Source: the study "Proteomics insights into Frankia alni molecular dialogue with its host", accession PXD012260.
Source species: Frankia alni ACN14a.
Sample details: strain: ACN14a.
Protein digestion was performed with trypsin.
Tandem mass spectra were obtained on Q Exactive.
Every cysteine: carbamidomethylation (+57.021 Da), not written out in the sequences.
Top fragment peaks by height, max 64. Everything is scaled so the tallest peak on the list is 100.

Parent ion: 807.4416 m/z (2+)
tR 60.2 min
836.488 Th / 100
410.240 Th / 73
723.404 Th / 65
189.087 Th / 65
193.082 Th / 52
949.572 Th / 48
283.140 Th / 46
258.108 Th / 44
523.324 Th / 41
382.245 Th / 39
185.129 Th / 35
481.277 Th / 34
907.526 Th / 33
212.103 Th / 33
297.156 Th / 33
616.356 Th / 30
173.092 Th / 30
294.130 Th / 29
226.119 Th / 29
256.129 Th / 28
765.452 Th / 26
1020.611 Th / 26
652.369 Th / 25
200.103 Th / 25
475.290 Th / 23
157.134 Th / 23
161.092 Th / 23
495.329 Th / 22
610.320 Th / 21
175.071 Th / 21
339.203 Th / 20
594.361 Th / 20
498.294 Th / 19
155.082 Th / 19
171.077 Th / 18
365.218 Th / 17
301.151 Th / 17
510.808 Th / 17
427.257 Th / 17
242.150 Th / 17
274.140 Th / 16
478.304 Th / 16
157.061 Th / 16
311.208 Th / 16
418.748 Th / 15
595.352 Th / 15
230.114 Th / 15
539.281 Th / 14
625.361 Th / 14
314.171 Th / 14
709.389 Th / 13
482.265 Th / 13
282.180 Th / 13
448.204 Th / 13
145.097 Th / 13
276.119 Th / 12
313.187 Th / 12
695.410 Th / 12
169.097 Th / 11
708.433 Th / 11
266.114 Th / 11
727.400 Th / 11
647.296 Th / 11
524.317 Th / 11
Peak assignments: 157.13 is a2, 175.07 is y2-H2O, 185.13 is b2, 193.08 is y2, 226.12 is AGP internal, 242.15 is b3, 256.13 is TAT-H2O internal, 274.14 is TAT internal, 276.12 is y3-H2O, 282.18 is PAL internal, 283.14 is AQT-H2O internal, 294.13 is y3, 297.16 is AGPA internal, 301.15 is AQT internal, 311.21 is a4, 313.19 is LAQ internal, 314.17 is LAE internal, 339.20 is b4, 382.25 is a5, 410.24 is b5, 427.26 is LAEL internal, 448.20 is y5-H2O, 482.27 is PALAE internal, 495.33 is a6, 523.32 is b6, 594.36 is b7, 647.30 is y7-H2O, 695.41 is a8, 723.40 is b8, 836.49 is b9, 949.57 is b10, 1020.61 is b11
Rank 1: IAGPALAELLAQTATSS
Confidence: 99%
Modifications: none; Formula: C70H120N18O25; Explained intensity: 58%; Cleavages seen: 12 of 16; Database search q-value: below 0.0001; Taxon: Frankia alni; Neutral mass: 1612.869 Da; Order taken from the database: I1-A2, Q12-A14